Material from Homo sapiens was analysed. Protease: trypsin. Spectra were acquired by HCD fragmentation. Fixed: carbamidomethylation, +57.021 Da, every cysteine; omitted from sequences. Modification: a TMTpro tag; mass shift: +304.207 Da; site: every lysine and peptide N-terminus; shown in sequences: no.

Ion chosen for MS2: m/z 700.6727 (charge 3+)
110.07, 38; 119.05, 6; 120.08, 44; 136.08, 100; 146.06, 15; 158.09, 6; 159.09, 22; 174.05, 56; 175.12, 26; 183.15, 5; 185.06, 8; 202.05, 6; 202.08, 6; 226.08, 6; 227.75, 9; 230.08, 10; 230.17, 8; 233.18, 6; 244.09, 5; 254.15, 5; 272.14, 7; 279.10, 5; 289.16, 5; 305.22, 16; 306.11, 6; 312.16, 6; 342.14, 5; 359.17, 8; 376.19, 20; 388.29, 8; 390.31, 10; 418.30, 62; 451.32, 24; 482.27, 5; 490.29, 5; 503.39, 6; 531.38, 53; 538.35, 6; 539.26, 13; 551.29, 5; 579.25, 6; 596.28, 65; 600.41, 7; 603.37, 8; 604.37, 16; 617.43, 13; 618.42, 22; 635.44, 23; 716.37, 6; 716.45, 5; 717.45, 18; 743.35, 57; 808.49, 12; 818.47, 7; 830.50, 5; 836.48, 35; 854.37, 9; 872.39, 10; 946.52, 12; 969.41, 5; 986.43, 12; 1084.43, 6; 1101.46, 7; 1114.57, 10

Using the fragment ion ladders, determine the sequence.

Precursor m/z 700.6727, charge 3+, neutral mass 2098.996 Da.

y ions read from the C-terminal end; the starting point is water plus a proton (19.018):
y1 175.12: +156.10 = R
y2 289.16: +114.04 = N
y3 376.19: +87.03 = S
y4 539.26: +163.07 = Y
y5 596.28: +57.02 = G
y6 743.35: +147.07 = F
y7 872.39: +129.04 = E
y8 986.43: +114.04 = N
y9 1101.46: +115.03 = D
Gap from the last y ion to MH+: 998.54 = an unread stretch

The b ladder begins at 1.007 (a proton) and is read from the N-terminus:
b1 418.30: +417.29 = L/I with the terminal +304.21
b2 531.38: +113.08 = L/I
b3 618.42: +87.04 = S
b(n) 836.48: +218.06 = possibly A + M(+15.99), or M + S
b(n) 1114.57: +278.09 = possibly D + Y, or F + M, or M + M(+15.99)

The complement of y 1101.46 lies 163.07 from b 836.48: Y

Putting the steps together: LLS[gap 218.06]YDNEFGYSNR. This is not a full sequence. Mass does not tell L from I, so L stands for either.

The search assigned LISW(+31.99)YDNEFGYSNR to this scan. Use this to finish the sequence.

The gap of 218.06 is W(+31.99), calculated 218.069.
Whole peptide: calculated 2098.992 Da, measured 2098.996.

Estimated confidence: probable, 90%
Assignments:
imm(F) 120.08
imm(Y) 136.08
y1-NH3 158.09
imm(W) 159.09
y1 175.12
internal SN 202.08
internal NE-H2O 226.08
internal DN 230.08
internal NE 244.09
y2-NH3 272.14
internal YD 279.10
y2 289.16
cleaved tag 305.22
internal SW(+31.99) 306.11
y3-NH3 359.17
y3 376.19
a1 390.31
b1 418.30
a2 503.39
b2 531.38
y4 539.26
y5-NH3 579.25
y5 596.28
b3-H2O 600.41
b3 618.42
y6 743.35
a4 808.49
b4-H2O 818.47
b4 836.48
y7-H2O 854.37
y7 872.39
y8-NH3 969.41
y8 986.43
y9-NH3 1084.43
y9 1101.46
b6 1114.57